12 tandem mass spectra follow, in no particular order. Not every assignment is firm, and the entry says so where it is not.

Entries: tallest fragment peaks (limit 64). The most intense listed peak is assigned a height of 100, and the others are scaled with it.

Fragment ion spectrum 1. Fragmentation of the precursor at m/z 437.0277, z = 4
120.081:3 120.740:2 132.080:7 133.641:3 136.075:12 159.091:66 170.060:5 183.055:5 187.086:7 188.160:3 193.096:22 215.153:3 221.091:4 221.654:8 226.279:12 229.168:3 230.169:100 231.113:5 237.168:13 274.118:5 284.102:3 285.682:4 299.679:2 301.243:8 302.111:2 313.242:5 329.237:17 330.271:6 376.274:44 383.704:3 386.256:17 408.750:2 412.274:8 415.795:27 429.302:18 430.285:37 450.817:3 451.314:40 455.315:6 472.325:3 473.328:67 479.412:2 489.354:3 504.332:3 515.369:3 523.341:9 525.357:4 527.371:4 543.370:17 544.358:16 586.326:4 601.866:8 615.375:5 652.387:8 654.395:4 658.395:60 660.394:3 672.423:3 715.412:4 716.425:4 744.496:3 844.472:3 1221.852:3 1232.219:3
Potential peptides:
1) [TMT6plex]-VTLDWAK[TMT6plex]PK[TMT6plex] 0.99
Ion assignments: 376.274 [y1], 473.328 [y2], 237.168 [y2++], 415.795 [y3++], 451.314 [y4++], 544.358 [y5++], 601.866 [y6++], 329.237 [b1], 430.285 [b2], 543.370 [b3], 658.395 [b4], 844.472 [b5], 455.315 [y2-H2O], 412.274 [b2-H2O], 525.357 [b3-H2O], 301.243 [a1], 515.369 [a3], 274.118 [DW-CO internal], 302.111 [DW internal], 429.302 [AK[TMT6plex] internal], 159.091 [imm. W], 230.169 [cleaved tag]

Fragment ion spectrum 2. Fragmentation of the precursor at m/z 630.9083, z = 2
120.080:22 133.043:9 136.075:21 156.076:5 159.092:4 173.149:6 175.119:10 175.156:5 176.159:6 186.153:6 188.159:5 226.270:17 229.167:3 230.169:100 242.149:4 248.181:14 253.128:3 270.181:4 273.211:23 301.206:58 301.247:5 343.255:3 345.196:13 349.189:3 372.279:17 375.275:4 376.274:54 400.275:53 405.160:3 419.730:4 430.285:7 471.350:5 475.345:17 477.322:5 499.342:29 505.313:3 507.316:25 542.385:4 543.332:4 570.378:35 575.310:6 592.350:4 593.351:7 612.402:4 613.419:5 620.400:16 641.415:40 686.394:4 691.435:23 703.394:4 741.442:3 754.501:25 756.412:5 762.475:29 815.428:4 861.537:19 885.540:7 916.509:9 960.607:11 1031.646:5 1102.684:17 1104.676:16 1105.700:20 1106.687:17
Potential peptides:
1) [TMT6plex]-AVVAALMK[TMT6plex] 0.99
Ion assignments: 376.274 [y1], 507.316 [y2], 620.400 [y3], 691.435 [y4], 762.475 [y5], 861.537 [y6], 960.607 [y7], 301.206 [b1], 400.275 [b2], 499.342 [b3], 570.378 [b4], 641.415 [b5], 754.501 [b6], 885.540 [b7], 273.211 [a1], 372.279 [a2], 471.350 [a3], 542.385 [a4], 613.419 [a5], 242.149 [VAA internal], 270.181 [VVA internal], 230.169 [cleaved tag]

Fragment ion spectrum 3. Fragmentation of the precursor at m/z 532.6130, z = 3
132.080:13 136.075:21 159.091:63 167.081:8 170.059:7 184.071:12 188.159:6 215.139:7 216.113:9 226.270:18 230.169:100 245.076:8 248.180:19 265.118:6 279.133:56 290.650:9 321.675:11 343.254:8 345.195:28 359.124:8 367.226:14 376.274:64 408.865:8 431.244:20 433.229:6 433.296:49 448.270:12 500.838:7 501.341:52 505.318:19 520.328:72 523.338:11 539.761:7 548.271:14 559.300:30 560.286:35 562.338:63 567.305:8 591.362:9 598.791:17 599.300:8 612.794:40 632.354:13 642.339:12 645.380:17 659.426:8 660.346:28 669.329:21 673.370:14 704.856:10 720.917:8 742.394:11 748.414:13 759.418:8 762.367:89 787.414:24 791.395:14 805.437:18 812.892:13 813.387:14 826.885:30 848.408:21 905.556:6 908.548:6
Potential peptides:
1) [TMT6plex]-SNQTMGWGEK[TMT6plex] 0.99
Ion assignments: 376.274 [y1], 505.318 [y2], 562.338 [y3], 748.414 [y4], 805.437 [y5], 431.244 [b2], 559.300 [b3], 660.346 [b4], 791.395 [b5], 848.408 [b6], 642.339 [b4-H2O], 632.354 [a4], 159.091 [imm. W], 230.169 [cleaved tag]

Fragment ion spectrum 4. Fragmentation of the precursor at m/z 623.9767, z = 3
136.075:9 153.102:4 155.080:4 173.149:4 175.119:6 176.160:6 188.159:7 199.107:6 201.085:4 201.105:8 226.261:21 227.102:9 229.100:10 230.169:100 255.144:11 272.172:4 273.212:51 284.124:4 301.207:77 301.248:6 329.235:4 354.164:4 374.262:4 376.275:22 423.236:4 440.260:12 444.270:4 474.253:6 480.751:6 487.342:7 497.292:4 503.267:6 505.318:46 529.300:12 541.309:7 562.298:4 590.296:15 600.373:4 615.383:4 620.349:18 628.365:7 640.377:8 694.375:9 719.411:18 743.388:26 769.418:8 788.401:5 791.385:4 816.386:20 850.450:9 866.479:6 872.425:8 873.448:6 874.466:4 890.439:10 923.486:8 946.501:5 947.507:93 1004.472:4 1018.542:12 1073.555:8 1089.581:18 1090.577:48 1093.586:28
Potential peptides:
1) [TMT6plex]-GSESPEMGPEVTPAPR 0.90
Ion assignments: 175.119 [y1], 272.172 [y2], 440.260 [y4], 541.309 [y5], 640.377 [y6], 769.418 [y7], 866.479 [y8], 923.486 [y9], 503.267 [b3], 590.296 [b4], 816.386 [b6], 255.144 [y2-NH3], 423.236 [y4-NH3], 562.298 [a4], 788.401 [a6], 230.169 [cleaved tag]

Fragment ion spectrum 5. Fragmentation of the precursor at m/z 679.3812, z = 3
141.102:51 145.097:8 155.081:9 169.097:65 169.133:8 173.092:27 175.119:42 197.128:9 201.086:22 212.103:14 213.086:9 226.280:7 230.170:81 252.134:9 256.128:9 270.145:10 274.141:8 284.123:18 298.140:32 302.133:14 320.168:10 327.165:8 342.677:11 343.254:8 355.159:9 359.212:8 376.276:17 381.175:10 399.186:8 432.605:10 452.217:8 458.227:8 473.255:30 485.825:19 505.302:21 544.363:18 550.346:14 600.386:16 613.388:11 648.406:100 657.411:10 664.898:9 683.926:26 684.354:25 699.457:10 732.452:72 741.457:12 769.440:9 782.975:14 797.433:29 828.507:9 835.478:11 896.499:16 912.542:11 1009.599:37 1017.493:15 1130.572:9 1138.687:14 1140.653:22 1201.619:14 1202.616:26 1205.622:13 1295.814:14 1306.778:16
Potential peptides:
1) [TMT6plex]-ENPNLVMPPK[TMT6plex]PADR 0.99
Ion assignments: 175.119 [y1], 458.227 [y4], 912.542 [y6], 1009.599 [y7], 505.302 [y7++], 359.212 [b1], 473.255 [b2], 684.354 [b4], 797.433 [b5], 896.499 [b6], 769.440 [a5], 284.123 [PAD internal], 230.170 [cleaved tag]

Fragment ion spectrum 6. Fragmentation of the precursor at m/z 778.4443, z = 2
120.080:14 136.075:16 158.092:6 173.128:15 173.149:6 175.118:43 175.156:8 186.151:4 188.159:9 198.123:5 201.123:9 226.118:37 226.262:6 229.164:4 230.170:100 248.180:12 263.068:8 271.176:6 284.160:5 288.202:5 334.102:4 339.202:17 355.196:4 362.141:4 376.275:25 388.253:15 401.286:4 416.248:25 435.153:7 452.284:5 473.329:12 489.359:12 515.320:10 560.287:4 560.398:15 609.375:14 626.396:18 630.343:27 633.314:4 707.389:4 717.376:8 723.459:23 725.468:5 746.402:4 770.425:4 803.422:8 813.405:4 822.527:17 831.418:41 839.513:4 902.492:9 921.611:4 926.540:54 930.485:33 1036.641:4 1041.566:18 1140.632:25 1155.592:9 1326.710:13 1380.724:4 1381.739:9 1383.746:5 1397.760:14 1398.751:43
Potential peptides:
1) [TMT6plex]-WVDSNVPQIIR 0.99
Ion assignments: 175.118 [y1], 288.202 [y2], 401.286 [y3], 626.396 [y5], 725.468 [y6], 839.513 [y7], 926.540 [y8], 1041.566 [y9], 1140.632 [y10], 416.248 [b1], 515.320 [b2], 630.343 [b3], 717.376 [b4], 831.418 [b5], 930.485 [b6], 1155.592 [b8], 158.092 [y1-NH3], 271.176 [y2-NH3], 609.375 [y5-NH3], 813.405 [b5-H2O], 388.253 [a1], 803.422 [a5], 902.492 [a6], 198.123 [PQ-CO internal], 226.118 [PQ internal], 339.202 [PQI internal], 452.284 [PQII internal], 230.170 [cleaved tag]

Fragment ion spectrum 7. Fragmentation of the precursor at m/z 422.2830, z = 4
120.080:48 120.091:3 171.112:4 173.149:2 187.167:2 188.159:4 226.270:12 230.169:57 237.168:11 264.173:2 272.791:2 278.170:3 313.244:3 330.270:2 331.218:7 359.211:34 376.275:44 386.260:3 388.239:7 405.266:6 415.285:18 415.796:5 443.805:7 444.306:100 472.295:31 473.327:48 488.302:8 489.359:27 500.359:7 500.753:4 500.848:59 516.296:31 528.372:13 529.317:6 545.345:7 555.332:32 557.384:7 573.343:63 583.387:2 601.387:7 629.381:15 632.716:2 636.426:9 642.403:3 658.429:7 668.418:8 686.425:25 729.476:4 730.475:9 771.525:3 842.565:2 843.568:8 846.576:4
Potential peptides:
1) [TMT6plex]-ELTLLGK[TMT6plex]PK[TMT6plex] 0.99
Ion assignments: 376.275 [y1], 473.327 [y2], 237.168 [y2++], 415.796 [y3++], 444.306 [y4++], 500.848 [y5++], 557.384 [y6++], 359.211 [b1], 472.295 [b2], 573.343 [b3], 686.425 [b4], 555.332 [b3-H2O], 668.418 [b4-H2O], 331.218 [a1], 545.345 [a3], 658.429 [a4], 171.112 [LG internal], 415.285 [GK[TMT6plex] internal], 528.372 [LGK[TMT6plex] internal], 230.169 [cleaved tag]

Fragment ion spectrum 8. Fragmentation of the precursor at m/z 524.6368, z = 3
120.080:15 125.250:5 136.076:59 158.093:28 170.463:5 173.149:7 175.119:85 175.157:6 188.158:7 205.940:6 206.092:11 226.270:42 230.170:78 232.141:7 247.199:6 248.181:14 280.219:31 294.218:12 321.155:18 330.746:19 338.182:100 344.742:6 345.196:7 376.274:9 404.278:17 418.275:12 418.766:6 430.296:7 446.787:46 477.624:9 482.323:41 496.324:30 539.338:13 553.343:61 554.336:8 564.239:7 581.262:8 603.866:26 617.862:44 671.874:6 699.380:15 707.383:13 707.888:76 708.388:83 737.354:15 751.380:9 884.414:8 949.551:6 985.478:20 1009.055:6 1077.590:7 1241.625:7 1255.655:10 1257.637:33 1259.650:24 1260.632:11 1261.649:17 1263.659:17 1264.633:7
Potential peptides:
1) [TMT6plex]-K[TMT6plex]TFGVNEYR 0.99
Ion assignments: 175.119 [y1], 338.182 [y2], 581.262 [y4], 737.354 [y6], 884.414 [y7], 985.478 [y8], 294.218 [b1++], 344.742 [b2++], 418.275 [b3++], 446.787 [b4++], 496.324 [b5++], 553.343 [b6++], 617.862 [b7++], 158.093 [y1-NH3], 321.155 [y2-NH3], 564.239 [y4-NH3], 120.080 [imm. F], 136.076 [imm. Y], 230.170 [cleaved tag]

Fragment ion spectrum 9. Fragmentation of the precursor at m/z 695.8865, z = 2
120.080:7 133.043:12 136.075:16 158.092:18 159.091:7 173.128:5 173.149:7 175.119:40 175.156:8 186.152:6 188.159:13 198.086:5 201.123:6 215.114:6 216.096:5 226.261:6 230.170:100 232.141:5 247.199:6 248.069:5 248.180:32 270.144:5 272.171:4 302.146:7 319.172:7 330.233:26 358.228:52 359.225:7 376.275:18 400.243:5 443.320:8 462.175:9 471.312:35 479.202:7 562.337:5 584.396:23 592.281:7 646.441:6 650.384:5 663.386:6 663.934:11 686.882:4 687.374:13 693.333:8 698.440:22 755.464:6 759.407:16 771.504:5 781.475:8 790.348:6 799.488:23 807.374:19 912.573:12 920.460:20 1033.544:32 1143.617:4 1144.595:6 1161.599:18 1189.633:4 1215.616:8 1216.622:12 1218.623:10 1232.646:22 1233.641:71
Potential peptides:
1) [TMT6plex]-QLINTLC[Carbamidomethyl]SGR 0.99
Ion assignments: 175.119 [y1], 232.141 [y2], 319.172 [y3], 479.202 [y4], 592.281 [y5], 693.333 [y6], 807.374 [y7], 920.460 [y8], 1033.544 [y9], 358.228 [b1], 471.312 [b2], 584.396 [b3], 698.440 [b4], 799.488 [b5], 912.573 [b6], 158.092 [y1-NH3], 215.114 [y2-NH3], 302.146 [y3-NH3], 462.175 [y4-NH3], 790.348 [y7-NH3], 781.475 [b5-H2O], 330.233 [a1], 443.320 [a2], 686.882 [precursor-H2O++], 687.374 [precursor-NH3++], 198.086 [NT-H2O internal], 216.096 [NT internal], 248.069 [C[Carbamidomethyl]S internal], 133.043 [imm. C(cam)], 230.170 [cleaved tag]

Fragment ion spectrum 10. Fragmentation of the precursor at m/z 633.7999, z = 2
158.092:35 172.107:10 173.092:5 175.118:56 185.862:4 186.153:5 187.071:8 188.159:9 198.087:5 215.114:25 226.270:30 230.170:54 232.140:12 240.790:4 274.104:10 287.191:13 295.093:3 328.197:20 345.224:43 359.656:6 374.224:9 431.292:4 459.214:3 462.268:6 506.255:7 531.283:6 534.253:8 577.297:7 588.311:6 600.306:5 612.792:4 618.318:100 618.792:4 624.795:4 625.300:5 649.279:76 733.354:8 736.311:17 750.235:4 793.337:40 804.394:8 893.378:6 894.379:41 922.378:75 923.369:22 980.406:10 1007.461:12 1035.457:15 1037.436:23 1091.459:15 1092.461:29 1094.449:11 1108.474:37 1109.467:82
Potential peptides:
1) [TMT6plex]-GSC[Carbamidomethyl]DSGELGR 0.99
Ion assignments: 175.118 [y1], 232.140 [y2], 345.224 [y3], 531.283 [y5], 618.318 [y6], 893.378 [y8], 980.406 [y9], 287.191 [b1], 374.224 [b2], 534.253 [b3], 649.279 [b4], 736.311 [b5], 793.337 [b6], 922.378 [b7], 1035.457 [b8], 158.092 [y1-NH3], 215.114 [y2-NH3], 328.197 [y3-NH3], 600.306 [y6-H2O], 506.255 [a3], 894.379 [a7], 1007.461 [a8], 624.795 [precursor-H2O++], 187.071 [GE internal], 274.104 [SGE internal], 230.170 [cleaved tag], 625.300 [precursor-H2O++ isotope]

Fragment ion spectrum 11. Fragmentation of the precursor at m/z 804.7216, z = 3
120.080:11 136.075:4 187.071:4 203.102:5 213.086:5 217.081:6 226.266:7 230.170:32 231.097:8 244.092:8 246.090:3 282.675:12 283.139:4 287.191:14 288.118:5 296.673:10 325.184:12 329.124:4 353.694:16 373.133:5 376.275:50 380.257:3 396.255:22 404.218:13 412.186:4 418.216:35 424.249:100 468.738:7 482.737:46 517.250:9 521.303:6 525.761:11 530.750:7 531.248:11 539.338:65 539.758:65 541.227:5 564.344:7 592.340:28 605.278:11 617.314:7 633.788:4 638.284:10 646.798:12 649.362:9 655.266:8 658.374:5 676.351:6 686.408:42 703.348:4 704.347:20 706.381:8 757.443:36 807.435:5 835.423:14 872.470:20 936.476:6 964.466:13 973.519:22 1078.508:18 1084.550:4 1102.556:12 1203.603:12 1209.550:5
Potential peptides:
1) [TMT6plex]-GHPAGGEENMTETDAFYK[TMT6plex] 0.99
Ion assignments: 376.275 [y1], 539.338 [y2], 686.408 [y3], 757.443 [y4], 872.470 [y5], 973.519 [y6], 1102.556 [y7], 1203.603 [y8], 287.191 [b1], 424.249 [b2], 521.303 [b3], 592.340 [b4], 296.673 [b4++], 649.362 [b5], 325.184 [b5++], 706.381 [b6], 353.694 [b6++], 835.423 [b7], 418.216 [b7++], 964.466 [b8], 482.737 [b8++], 1078.508 [b9], 539.758 [b9++], 1209.550 [b10], 605.278 [b10++], 1084.550 [y7-H2O], 530.750 [b9-H2O++], 531.248 [b9-NH3++], 646.798 [b11-H2O++], 396.255 [a2], 564.344 [a4], 807.435 [a7], 936.476 [a8], 187.071 [GE internal], 203.102 [TE-CO internal], 213.086 [TE-H2O internal], 217.081 [TD internal], 231.097 [TE internal], 244.092 [EN internal], 246.090 [NM internal], 283.139 [PAGG internal], 288.118 [TDA internal], 373.133 [EEN internal], 541.227 [PAGGEE internal], 120.080 [imm. F], 136.075 [imm. Y], 230.170 [cleaved tag]

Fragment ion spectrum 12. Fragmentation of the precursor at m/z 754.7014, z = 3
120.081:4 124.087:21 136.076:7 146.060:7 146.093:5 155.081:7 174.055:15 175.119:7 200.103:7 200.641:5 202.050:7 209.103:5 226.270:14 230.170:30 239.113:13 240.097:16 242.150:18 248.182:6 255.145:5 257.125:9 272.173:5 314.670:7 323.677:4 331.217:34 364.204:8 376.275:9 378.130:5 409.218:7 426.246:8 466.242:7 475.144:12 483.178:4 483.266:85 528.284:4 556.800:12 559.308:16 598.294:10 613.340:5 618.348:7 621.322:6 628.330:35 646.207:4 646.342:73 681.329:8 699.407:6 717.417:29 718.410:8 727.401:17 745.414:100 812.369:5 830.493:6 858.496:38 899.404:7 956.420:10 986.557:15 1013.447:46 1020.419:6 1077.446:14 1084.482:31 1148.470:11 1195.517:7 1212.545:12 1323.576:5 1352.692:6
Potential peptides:
1) [TMT6plex]-TPMSVLQQAGGSM[Oxidation]MDGPGPR 0.55
2) [TMT6plex]-TPMSVLQQAGGSMM[Oxidation]DGPGPR 0.40
Ion assignments for the first candidate: 175.119 [y1], 272.173 [y2], 426.246 [y4], 483.266 [y5], 598.294 [y6], 1020.419 [y10], 1077.446 [y11], 1148.470 [y12], 331.217 [b1], 559.308 [b3], 646.342 [b4], 745.414 [b5], 858.496 [b6], 986.557 [b7], 255.145 [y2-NH3], 409.218 [y4-NH3], 466.242 [y5-NH3], 812.369 [y8-CH4SO], 899.404 [y9-CH4SO], 956.420 [y10-CH4SO], 1013.447 [y11-CH4SO], 1084.482 [y12-CH4SO], 1212.545 [y13-CH4SO], 628.330 [b4-H2O], 727.401 [b5-H2O], 618.348 [a4], 717.417 [a5], 155.081 [GP internal], 200.103 [QA internal], 242.150 [LQ internal], 257.125 [QQ internal], 528.284 [PMSVL internal], 230.170 [cleaved tag]

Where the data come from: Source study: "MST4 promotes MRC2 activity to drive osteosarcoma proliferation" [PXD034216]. The analysed material came from Homo sapiens. Sample conditions: strain: SaOS-2; material: osteosarcoma cells; tmt mix: MST4 overexpression and empty vector control, three replicates each. Digestion of the proteins employed trypsin. For these measurements the instrument was Orbitrap Fusion and fragmentation was done by HCD.